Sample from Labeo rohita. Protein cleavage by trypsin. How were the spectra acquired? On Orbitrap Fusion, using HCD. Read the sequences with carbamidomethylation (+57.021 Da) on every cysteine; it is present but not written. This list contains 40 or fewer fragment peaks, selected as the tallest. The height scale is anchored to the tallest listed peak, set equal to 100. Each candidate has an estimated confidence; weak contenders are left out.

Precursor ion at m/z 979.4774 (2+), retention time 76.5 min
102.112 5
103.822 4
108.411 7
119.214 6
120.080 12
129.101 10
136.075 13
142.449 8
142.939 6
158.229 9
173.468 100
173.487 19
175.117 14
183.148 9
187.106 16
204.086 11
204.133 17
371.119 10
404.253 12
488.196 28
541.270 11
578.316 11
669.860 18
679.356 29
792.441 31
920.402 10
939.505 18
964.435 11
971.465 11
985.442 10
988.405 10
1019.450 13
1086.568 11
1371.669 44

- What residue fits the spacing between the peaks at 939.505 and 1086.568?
  A residue mass of 147.068, that of phenylalanine (F), matches the observed gap of 147.063.

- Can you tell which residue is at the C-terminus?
  Lysine, i.e. K.

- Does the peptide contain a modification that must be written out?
  No.

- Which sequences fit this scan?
  VSGEDVGNNFFLTSSSIGK
Confidence: 99%

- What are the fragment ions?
  - 204.133: y2+ +GK
- 404.253: y4+ +SI
- 578.316: y6+ +SS
- 679.356: y7+ +T
- 792.441: y8+ +L
- 939.505: y9+ +F
- 1086.568: y10+ +F
- 1371.669: y13+ +GNN
- 187.106: b2+ +VS
- 488.196: b5+ +GED
- 1019.450: b10+
- 129.101: y1-H2O+
- 120.080: imm. F